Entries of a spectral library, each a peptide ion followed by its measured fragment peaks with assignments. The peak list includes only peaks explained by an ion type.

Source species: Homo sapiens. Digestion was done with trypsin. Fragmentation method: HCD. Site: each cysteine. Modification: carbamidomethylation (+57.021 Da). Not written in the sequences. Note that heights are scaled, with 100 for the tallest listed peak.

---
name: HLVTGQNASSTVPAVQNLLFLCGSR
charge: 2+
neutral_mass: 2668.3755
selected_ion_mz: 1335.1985
data:
  - mz: 110.072
    rel_int: 16
    assignment: "imm(H)"
  - mz: 175.119
    rel_int: 6
    assignment: "y1"
  - mz: 223.156
    rel_int: 25
    assignment: "a2"
  - mz: 251.151
    rel_int: 51
    assignment: "b2"
  - mz: 319.172
    rel_int: 10
    assignment: "y3"
  - mz: 332.208
    rel_int: 31
    assignment: "b3-H2O"
  - mz: 350.219
    rel_int: 26
    assignment: "b3"
  - mz: 433.256
    rel_int: 9
    assignment: "b4-H2O"
  - mz: 451.266
    rel_int: 8
    assignment: "b4"
  - mz: 479.204
    rel_int: 16
    assignment: "y4"
  - mz: 508.289
    rel_int: 8
    assignment: "b5"
  - mz: 592.287
    rel_int: 16
    assignment: "y5"
  - mz: 636.346
    rel_int: 14
    assignment: "b6"
  - mz: 739.357
    rel_int: 21
    assignment: "y6"
  - mz: 750.388
    rel_int: 14
    assignment: "b7"
  - mz: 793.434
    rel_int: 2
    assignment: "a8"
  - mz: 821.428
    rel_int: 21
    assignment: "b8"
  - mz: 852.437
    rel_int: 14
    assignment: "y7"
  - mz: 890.449
    rel_int: 4
    assignment: "b9-H2O"
  - mz: 891.433
    rel_int: 2
    assignment: "b9-NH3"
  - mz: 908.458
    rel_int: 13
    assignment: "b9"
  - mz: 965.525
    rel_int: 5
    assignment: "y8"
  - mz: 977.474
    rel_int: 2
    assignment: "b10-H2O"
  - mz: 995.489
    rel_int: 6
    assignment: "b10"
  - mz: 1078.533
    rel_int: 11
    assignment: "b11-H2O"
  - mz: 1079.562
    rel_int: 11
    assignment: "y9"
  - mz: 1096.538
    rel_int: 10
    assignment: "b11"
  - mz: 1151.579
    rel_int: 6
    assignment: "y22-H2O++"
  - mz: 1160.581
    rel_int: 5
    assignment: "y22++"
  - mz: 1167.615
    rel_int: 7
    assignment: "a12"
  - mz: 1177.596
    rel_int: 28
    assignment: "b12-H2O"
  - mz: 1195.608
    rel_int: 51
    assignment: "b12"
  - mz: 1207.629
    rel_int: 15
    assignment: "y10"
  - mz: 1306.693
    rel_int: 8
    assignment: "y11"
  - mz: 1326.192
    rel_int: 9
    assignment: "precursor-H2O++"
  - mz: 1326.689
    rel_int: 29
    assignment: "precursor-NH3++"
  - mz: 1363.697
    rel_int: 5
    assignment: "b14"
  - mz: 1377.741
    rel_int: 2
    assignment: "y12"
  - mz: 1457.760
    rel_int: 2
    assignment: "y13-NH3"
  - mz: 1462.764
    rel_int: 6
    assignment: "b15"
  - mz: 1474.786
    rel_int: 100
    assignment: "y13"
  - mz: 1573.851
    rel_int: 11
    assignment: "y14"
  - mz: 1674.893
    rel_int: 10
    assignment: "y15"
  - mz: 1761.944
    rel_int: 9
    assignment: "y16"
  - mz: 1848.964
    rel_int: 11
    assignment: "y17"
  - mz: 1919.989
    rel_int: 6
    assignment: "y18"
  - mz: 1931.023
    rel_int: 2
    assignment: "b19"
  - mz: 2034.047
    rel_int: 6
    assignment: "y19"
  - mz: 2320.170
    rel_int: 3
    assignment: "y22"
  - mz: 2321.181
    rel_int: 6
    assignment: "y22 M+1"
Est. probability: 99%

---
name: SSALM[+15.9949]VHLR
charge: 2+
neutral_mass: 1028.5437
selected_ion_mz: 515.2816
data:
  - mz: 110.072
    rel_int: 10
    assignment: "imm(H)"
  - mz: 147.077
    rel_int: 10
    assignment: "a2"
  - mz: 157.061
    rel_int: 41
    assignment: "b2-H2O"
  - mz: 175.120
    rel_int: 63
    assignment: "y1"
  - mz: 228.099
    rel_int: 70
    assignment: "b3-H2O"
  - mz: 246.109
    rel_int: 35
    assignment: "b3"
  - mz: 271.178
    rel_int: 10
    assignment: "y2-NH3"
  - mz: 288.205
    rel_int: 33
    assignment: "y2"
  - mz: 425.264
    rel_int: 58
    assignment: "y3"
  - mz: 524.333
    rel_int: 93
    assignment: "y4"
  - mz: 607.369
    rel_int: 100
    assignment: "y5-CH4SO"
  - mz: 671.372
    rel_int: 47
    assignment: "y5"
  - mz: 720.456
    rel_int: 31
    assignment: "y6-CH4SO"
  - mz: 784.454
    rel_int: 27
    assignment: "y6"
  - mz: 791.493
    rel_int: 30
    assignment: "y7-CH4SO"
  - mz: 855.494
    rel_int: 9
    assignment: "y7"
Est. probability: 99%

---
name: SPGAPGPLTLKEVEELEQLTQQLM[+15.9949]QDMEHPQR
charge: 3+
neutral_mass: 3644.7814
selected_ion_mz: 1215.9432
data:
  - mz: 155.081
    rel_int: 5
    assignment: "int(PG)"
  - mz: 157.097
    rel_int: 11
    assignment: "a2"
  - mz: 175.118
    rel_int: 15
    assignment: "y1"
  - mz: 185.092
    rel_int: 10
    assignment: "b2"
  - mz: 224.102
    rel_int: 9
    assignment: "b3-H2O"
  - mz: 226.118
    rel_int: 11
    assignment: "int(PQ)"
  - mz: 242.113
    rel_int: 55
    assignment: "b3"
  - mz: 285.155
    rel_int: 32
    assignment: "a4"
  - mz: 295.139
    rel_int: 12
    assignment: "b4-H2O"
  - mz: 313.150
    rel_int: 48
    assignment: "b4"
  - mz: 365.217
    rel_int: 7
    assignment: "int(PGPL)"
  - mz: 400.229
    rel_int: 100
    assignment: "y3"
  - mz: 466.263
    rel_int: 5
    assignment: "int(PGPLT)"
  - mz: 467.224
    rel_int: 5
    assignment: "b6"
  - mz: 537.288
    rel_int: 42
    assignment: "y4"
  - mz: 579.348
    rel_int: 8
    assignment: "int(PGPLTL)"
  - mz: 666.331
    rel_int: 9
    assignment: "y5"
  - mz: 677.359
    rel_int: 6
    assignment: "b8"
  - mz: 797.370
    rel_int: 26
    assignment: "y6"
  - mz: 829.369
    rel_int: 6
    assignment: "y13++"
  - mz: 891.491
    rel_int: 5
    assignment: "b10"
  - mz: 912.396
    rel_int: 15
    assignment: "y7"
  - mz: 938.483
    rel_int: 6
    assignment: "b18++"
  - mz: 1040.449
    rel_int: 12
    assignment: "y8"
  - mz: 1123.490
    rel_int: 15
    assignment: "y9-CH4SO"
  - mz: 1187.487
    rel_int: 13
    assignment: "y9"
  - mz: 1236.574
    rel_int: 14
    assignment: "y10-CH4SO"
  - mz: 1300.575
    rel_int: 12
    assignment: "y10"
  - mz: 1364.633
    rel_int: 10
    assignment: "y11-CH4SO"
  - mz: 1428.629
    rel_int: 12
    assignment: "y11"
  - mz: 1492.688
    rel_int: 8
    assignment: "y12-CH4SO"
  - mz: 1556.679
    rel_int: 6
    assignment: "y12"
  - mz: 1557.689
    rel_int: 8
    assignment: "y12 M+1"
  - mz: 1593.737
    rel_int: 15
    assignment: "y13-CH4SO"
  - mz: 1618.863
    rel_int: 5
    assignment: "b16"
  - mz: 1635.315
    rel_int: 6
    assignment: "y28-CH4SO++"
  - mz: 1635.821
    rel_int: 21
    assignment: "y28-CH4SO++ M+1"
  - mz: 1657.735
    rel_int: 13
    assignment: "y13"
  - mz: 1667.325
    rel_int: 6
    assignment: "y28++"
  - mz: 1667.825
    rel_int: 20
    assignment: "y28++ M+1"
  - mz: 1706.823
    rel_int: 5
    assignment: "y14-CH4SO"
  - mz: 1747.915
    rel_int: 5
    assignment: "b17"
Est. probability: 99%